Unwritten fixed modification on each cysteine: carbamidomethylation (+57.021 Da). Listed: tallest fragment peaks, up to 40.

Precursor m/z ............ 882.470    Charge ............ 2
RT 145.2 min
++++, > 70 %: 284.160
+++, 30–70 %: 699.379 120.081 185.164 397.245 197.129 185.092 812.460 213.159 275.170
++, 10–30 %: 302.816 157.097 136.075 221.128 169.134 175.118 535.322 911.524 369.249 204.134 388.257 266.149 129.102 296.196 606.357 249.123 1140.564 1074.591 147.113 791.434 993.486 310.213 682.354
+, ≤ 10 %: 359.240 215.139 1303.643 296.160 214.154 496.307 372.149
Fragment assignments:
120.081: immonium F
136.075: immonium Y
175.118: y1
185.164: a2
213.159: b2
296.196: b3-H2O
310.213: int(VLP)
359.240: y3
682.354: y6-NH3
699.379: y6
812.460: y7
911.524: y8
1074.591: y9
Top hit: VITFNDYVLPNEALR (99%)
Modifications: none; Molecular formula: C81H126N20O24; Calculated monoisotopic mass: 1762.9254 Da; Intensity explained: 36%; From protein: Lipoprotein (PMI3020, B4F030)

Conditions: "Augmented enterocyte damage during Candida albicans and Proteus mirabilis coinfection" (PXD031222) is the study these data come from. The study covers Candida albicans and Proteus mirabilis HI4320. Conditions of this sample: strain: HI4320; medium: KBM cell culture medium; treatment: none (unconditioned medium); time: 5 h. enzyme=trypsin. The mass spectrometer used for acquisition was Q Exactive HF.